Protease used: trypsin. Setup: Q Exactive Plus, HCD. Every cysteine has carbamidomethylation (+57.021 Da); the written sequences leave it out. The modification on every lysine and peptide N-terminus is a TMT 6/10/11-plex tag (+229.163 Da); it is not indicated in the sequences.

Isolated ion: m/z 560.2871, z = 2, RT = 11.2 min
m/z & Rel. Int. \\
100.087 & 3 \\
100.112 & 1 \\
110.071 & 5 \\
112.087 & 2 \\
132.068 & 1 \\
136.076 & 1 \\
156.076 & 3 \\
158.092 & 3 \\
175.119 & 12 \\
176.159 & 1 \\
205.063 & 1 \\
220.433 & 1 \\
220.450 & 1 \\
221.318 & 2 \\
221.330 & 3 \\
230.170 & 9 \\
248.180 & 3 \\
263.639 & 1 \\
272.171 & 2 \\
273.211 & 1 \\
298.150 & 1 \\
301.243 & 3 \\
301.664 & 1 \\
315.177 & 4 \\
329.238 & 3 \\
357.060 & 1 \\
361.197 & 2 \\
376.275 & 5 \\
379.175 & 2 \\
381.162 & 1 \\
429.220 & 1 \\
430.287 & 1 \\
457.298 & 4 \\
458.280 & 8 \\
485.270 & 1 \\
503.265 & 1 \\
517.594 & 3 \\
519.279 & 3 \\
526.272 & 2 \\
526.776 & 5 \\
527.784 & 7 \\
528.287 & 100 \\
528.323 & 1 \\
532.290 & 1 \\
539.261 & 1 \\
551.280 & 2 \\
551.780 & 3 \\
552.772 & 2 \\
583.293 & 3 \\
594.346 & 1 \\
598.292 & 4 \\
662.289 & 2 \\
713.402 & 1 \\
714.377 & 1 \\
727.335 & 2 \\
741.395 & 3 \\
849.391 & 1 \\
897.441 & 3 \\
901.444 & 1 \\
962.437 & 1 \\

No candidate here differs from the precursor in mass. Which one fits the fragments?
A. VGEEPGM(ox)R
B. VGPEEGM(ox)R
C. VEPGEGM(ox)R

Option C: VEPGEGM(ox)R. The matched b and y ions number 4 for A, 4 for B and 6 for C.

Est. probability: 0.95
Labelled peaks: 112.087 [imm R-NH3], 158.092 [y1-NH3], 175.119 [y1], 230.170 [cleaved tag], 301.243 [a1], 315.177 [y3-CH4SO], 329.238 [b1], 379.175 [y3], 430.287 [a2], 458.280 [b2], 528.287 [p-CH4SO++], 551.280 [p-H2O++], 594.346 [b4-H2O], 598.292 [y6-CH4SO], 662.289 [y6], 713.402 [a5], 727.335 [y7-CH4SO], 741.395 [b5]